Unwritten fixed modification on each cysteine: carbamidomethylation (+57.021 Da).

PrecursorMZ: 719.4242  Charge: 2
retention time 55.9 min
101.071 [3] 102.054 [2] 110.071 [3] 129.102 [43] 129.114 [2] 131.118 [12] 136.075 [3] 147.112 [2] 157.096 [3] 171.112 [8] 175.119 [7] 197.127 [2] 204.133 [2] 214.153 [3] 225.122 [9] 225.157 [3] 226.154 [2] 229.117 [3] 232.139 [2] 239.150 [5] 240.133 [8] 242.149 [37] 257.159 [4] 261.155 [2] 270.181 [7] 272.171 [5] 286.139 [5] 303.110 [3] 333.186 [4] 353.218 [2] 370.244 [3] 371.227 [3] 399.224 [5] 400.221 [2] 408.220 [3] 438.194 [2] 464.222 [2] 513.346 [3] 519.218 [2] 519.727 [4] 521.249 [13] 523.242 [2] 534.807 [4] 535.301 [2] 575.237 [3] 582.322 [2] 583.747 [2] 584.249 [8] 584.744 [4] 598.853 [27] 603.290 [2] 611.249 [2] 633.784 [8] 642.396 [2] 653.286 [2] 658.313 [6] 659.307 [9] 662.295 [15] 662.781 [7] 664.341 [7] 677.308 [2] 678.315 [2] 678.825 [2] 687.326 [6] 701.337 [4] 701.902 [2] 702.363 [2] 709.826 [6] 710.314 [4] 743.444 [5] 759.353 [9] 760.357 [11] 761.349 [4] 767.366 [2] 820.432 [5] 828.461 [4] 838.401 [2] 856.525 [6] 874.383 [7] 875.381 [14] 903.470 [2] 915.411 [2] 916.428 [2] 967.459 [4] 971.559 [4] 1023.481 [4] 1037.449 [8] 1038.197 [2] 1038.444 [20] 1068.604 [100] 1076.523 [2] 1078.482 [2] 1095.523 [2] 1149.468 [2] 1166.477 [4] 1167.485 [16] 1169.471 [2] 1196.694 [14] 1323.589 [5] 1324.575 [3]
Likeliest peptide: LQKPDITELKPR, confident
Mods: none | Molecular formula: C64H112N18O19 | Monoisotopic mass: 1436.8351 Da | Share of listed intensity explained: 38% | Bond coverage: 9 of 11 | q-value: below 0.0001 | Neutral mass: 1436.834 Da | Residues whose order the peaks leave open: L1-Q2, L9-K10
Fragment matches:
101.071 Q immonium
102.054 E immonium
129.114 R immonium
175.119 y1
214.153 a2
225.122 b2-NH3
242.149 b2
272.171 y2
353.218 b3-NH3
370.244 b3
371.227 internal ELK
513.346 y4
534.807 y9++
582.322 b5
598.853 y10++
642.396 y5
743.444 y6
856.525 y7
971.559 y8
1068.604 y9
1196.694 y10
Apparently also in the isolation window: IGVEYDTHGMTGR (2+), giving b2 171.112, y2 232.139, b3 270.181, y3 333.186, b4 399.224, y5 521.249, y6 658.313, y7 759.353, y8 874.383, y9 1037.449

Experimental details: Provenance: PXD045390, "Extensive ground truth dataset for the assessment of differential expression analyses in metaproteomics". Digestion: trypsin. MS2 spectra: HCD, acquired on Orbitrap Exploris 480.